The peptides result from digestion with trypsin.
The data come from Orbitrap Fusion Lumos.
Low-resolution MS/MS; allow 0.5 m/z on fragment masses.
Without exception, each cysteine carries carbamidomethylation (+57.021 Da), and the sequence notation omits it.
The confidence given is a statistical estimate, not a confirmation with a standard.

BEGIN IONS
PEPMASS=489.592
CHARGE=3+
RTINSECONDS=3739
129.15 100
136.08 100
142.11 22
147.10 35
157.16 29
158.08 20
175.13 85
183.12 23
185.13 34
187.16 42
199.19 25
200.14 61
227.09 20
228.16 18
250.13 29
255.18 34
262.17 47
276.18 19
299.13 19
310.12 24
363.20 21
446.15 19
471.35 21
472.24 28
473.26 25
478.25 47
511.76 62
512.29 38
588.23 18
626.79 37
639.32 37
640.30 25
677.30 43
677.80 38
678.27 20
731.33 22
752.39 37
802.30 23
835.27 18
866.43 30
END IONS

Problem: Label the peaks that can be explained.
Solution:
175.13 y1
639.32 y5
752.39 y6
511.76 y8++
626.79 y10++
677.30 y11++
157.16 y1-H2O
187.16 a2
136.08 imm. Y

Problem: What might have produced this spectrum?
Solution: LTDDNRISITYR
Match confidence: 99%